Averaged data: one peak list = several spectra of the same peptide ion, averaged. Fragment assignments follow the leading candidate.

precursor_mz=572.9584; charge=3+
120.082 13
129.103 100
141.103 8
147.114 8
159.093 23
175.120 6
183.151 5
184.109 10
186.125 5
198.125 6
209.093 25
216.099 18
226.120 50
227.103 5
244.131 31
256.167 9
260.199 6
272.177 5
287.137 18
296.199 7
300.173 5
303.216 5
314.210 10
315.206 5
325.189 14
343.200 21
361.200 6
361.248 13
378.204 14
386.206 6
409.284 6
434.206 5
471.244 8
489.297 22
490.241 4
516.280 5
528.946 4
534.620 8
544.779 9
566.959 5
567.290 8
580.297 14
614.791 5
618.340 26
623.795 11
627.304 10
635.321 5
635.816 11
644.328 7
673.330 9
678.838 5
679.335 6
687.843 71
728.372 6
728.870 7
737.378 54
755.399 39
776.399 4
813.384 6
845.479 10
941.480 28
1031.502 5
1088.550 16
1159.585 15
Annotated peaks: {"147.114": "y1 +K", "303.216": "y2 +R", "489.297": "y3 +W", "618.340": "y4 +E", "755.399": "y5 +H", "378.204": "y5++", "941.480": "y6 +W", "471.244": "y6++", "1088.550": "y7 +F", "544.779": "y7++", "1159.585": "y8 +A", "580.297": "y8++", "644.328": "y9++ +Q", "687.843": "y10++ +S", "737.378": "y11++ +V", "534.620": "y12+++ +K", "244.131": "b2 +DK", "343.200": "b3 +V", "776.399": "b7", "614.791": "b10++ +WHE", "129.103": "y1-H2O", "635.321": "y9-H2O++", "635.816": "y9-NH3++", "678.838": "y10-H2O++", "679.335": "y10-NH3++", "728.372": "y11-H2O++", "728.870": "y11-NH3++", "226.120": "b2-H2O", "227.103": "b2-NH3", "325.189": "b3-H2O", "315.206": "a3", "566.959": "precursor-H2O+++", "567.290": "precursor-NH3+++", "216.099": "int SQ", "287.137": "int SQA", "386.206": "int VSQA", "434.206": "int SQAF", "120.082": "Imm-F", "159.093": "Imm-W"}
Potential peptides:
* DKVSQAFWHEWRK: high
Calculated mass: 1715.8532 Da
Explained intensity: 78%
Cleavages seen: 12 of 12
Source protein: Fumarate reductase flavoprotein subunit (frdA, P00363)
Protein's organism: Escherichia coli

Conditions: Organism(s): Escherichia coli. Fragmentation was carried out by HCD.